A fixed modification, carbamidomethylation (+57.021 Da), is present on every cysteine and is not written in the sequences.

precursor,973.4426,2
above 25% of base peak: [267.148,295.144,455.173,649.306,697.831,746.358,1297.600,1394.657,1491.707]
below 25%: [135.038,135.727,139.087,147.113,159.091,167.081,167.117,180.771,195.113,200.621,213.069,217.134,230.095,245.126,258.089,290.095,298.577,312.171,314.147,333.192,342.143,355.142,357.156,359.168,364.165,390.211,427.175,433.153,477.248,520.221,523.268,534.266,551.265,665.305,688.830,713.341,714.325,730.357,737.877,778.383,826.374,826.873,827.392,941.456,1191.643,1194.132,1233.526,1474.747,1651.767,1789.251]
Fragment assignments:
147.113 y1+ +K
333.192 y2+ +W
390.211 y3+ +G
477.248 y4+ +S
534.266 y5+ +G
665.305 y6+ +M
778.383 y7+ +L
941.456 y8+ +Y
1297.600 y11+ +PCV
649.306 y11++
1394.657 y12+ +P
697.831 y12++
1491.707 y13+ +P
746.358 y13++
826.374 y14++ +C
295.144 b2+ +FF
455.173 b3+ +C
688.830 y12-H2O++
267.148 a2+
427.175 a3+
167.117 int. PP-CO
195.113 int. PP
230.095 int. CP-CO
258.089 int. CP
355.142 int. CPP
357.156 int. PCV
520.221 int. PCVY
551.265 int. PPPCV
714.325 int. PPPCVY
730.357 int. PPCVYL
159.091 imm. W
826.873 y14++ 13C
Assignment: FFCPPPCVYLMGSGWK
Reliability: 0.99
Mods: only the fixed ones; Chemical formula: C92H128N20O21S3; Theoretical neutral mass: 1944.8725 Da; Error: -1.0 ppm; Bond coverage: 12 of 15; Source protein: Recombining binding protein suppressor of hairless (RBPJ, Q06330); Protein positions: 66-81; Protein's organism: Homo sapiens; Measured neutral mass: 1944.871 Da; Order not shown by the fragments: P6-V8

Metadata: The sample was taken from Homo sapiens. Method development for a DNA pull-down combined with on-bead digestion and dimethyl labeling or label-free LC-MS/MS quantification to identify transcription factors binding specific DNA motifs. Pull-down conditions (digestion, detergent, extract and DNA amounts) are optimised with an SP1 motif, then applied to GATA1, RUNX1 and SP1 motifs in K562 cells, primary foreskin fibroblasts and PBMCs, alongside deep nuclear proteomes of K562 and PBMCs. The sample: strain: K562; treatment: none (nuclear proteome); extract: nuclear extract, FASP digest; method: label-free, SAX fractionation; fraction: SAX pH 4. Cleavage enzyme: trypsin. Frag. method: HCD.